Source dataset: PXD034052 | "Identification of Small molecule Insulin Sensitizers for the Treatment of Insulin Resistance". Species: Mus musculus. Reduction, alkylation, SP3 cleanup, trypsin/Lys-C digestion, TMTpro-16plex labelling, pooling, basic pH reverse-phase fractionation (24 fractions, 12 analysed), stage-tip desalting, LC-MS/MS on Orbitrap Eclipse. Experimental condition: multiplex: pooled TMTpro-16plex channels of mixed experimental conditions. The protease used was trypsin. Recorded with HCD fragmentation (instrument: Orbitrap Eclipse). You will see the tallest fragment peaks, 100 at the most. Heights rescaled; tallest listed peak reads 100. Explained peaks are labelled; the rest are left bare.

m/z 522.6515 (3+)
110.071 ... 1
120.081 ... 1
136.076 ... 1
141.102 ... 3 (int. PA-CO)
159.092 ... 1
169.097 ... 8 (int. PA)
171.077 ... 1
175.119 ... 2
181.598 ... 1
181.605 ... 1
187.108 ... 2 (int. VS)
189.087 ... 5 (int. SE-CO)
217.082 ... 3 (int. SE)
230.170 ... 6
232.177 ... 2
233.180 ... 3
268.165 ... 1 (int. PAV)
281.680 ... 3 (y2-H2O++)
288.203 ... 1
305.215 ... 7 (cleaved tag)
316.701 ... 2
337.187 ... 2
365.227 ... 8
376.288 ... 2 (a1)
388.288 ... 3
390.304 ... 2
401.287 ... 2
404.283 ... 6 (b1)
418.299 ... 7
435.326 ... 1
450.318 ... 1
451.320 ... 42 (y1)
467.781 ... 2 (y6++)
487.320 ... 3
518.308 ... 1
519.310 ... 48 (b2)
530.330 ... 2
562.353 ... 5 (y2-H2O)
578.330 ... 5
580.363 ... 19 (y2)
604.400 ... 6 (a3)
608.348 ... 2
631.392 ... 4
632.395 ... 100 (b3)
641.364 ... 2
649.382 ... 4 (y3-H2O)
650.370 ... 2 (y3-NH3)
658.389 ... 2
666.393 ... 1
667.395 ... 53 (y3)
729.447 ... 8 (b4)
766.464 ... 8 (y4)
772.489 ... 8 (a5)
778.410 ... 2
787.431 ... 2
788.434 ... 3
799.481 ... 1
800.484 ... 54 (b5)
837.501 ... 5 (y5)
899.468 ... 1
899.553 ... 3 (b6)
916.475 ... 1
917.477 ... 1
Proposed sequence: [+304.2071]-VDLPAVSEK[+304.2071]
Match confidence: almost certain, 99%
Formula: C58[13C]14H122N12[15N]4O21; Calculated mass: 1564.9322 Da; Error: +0.3 ppm; Explained intensity: 82%; Backbone bonds with an ion: 8 of 8; From protein: Pyruvate kinase PKM (Pkm, P52480); Location: 216-224; Measured neutral mass: 1564.933 Da; Cleavage: one end was not made by the enzyme